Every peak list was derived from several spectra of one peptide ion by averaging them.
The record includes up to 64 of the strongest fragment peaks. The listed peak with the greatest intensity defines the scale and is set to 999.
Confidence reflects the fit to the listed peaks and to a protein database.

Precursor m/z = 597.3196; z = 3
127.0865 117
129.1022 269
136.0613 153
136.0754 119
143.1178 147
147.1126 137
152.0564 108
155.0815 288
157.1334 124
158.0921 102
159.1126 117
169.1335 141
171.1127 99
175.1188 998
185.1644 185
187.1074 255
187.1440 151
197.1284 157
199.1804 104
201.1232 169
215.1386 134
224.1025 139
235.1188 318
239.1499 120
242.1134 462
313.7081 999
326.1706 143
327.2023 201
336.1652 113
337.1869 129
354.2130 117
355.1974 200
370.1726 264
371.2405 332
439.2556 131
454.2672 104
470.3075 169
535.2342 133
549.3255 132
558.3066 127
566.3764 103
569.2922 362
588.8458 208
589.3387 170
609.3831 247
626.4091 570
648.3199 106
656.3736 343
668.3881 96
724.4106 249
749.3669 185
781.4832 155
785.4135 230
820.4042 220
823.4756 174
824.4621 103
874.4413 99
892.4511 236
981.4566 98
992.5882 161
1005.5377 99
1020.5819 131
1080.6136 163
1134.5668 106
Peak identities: 175.1188 y1; 656.3736 y6; 785.4135 y7; 235.1188 b2; 336.1652 b3; 892.4511 b9; 1005.5377 b10; 1134.5668 b11; 158.0921 y1-NH3; 370.1726 y3-NH3; 874.4413 b9-H2O; 326.1706 internal LPD
Plausible peptides:
1. PHTLIDASGLEVGLPDR: 90%
Calculated monoisotopic mass: 1788.9370 Da | Explained intensity: 23% | Bonds covered: 6 of 16 | Protein's organism: Escherichia coli | Residues the ladder does not order: P1-H2, L4-G9, V12-D16

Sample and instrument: This sample is of Escherichia coli origin. How were the ions fragmented? By HCD.